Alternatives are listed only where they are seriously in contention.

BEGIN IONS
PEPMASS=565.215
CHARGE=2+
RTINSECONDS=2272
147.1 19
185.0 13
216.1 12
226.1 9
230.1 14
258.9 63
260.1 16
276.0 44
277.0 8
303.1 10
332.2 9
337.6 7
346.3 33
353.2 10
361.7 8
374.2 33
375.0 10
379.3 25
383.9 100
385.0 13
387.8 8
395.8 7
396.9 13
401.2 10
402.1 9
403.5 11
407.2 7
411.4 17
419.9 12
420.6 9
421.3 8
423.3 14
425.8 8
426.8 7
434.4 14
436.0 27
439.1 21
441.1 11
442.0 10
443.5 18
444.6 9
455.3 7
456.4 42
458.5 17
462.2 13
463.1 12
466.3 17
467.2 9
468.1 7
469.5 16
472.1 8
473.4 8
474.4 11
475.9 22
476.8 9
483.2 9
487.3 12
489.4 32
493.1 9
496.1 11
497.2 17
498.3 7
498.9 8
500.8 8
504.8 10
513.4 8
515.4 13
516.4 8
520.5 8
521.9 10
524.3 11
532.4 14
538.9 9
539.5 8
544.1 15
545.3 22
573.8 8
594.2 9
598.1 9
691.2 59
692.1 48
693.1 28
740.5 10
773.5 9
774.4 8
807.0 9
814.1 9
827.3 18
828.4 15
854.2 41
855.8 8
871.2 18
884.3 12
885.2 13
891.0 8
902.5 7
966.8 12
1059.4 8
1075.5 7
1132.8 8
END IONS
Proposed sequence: C(cam)DYPQMC(cam)R
Probability correct: 0.90
Calculated mass: 1128.4151 Da
Matched intensity: 15%
Bonds covered: 4 of 7
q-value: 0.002
Taxon: Filifactor alocis
Neutral mass: 1128.415 Da
Order not fixed by the main ion series: C1-D2, M6-R8
Annotation: 276.0 is b2+ | 346.3 is y5++ | 421.3 is b3-H2O+ | 439.1 is b3+ | 466.3 is y3+ | 594.2 is y4+ | 691.2 is y5+ | 854.2 is y6+

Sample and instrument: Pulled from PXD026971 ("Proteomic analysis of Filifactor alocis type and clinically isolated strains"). Organism of origin: Filifactor alocis. The study compares the whole proteomes of a Filifactor alocis reference strain and nine clinical oral isolates by label-free quantification, in triplicate cultures per strain. Strains carrying the RTX toxin gene ftxA are compared with strains lacking it. Experimental condition: material: cells; medium: fastidious anaerobe agar; time: 3 days; extract: tryptic digest (PreOmics iST). Peptides were generated by digestion with trypsin. These are HCD spectra acquired on Orbitrap Fusion. Fragment tolerance: 0.5 m/z.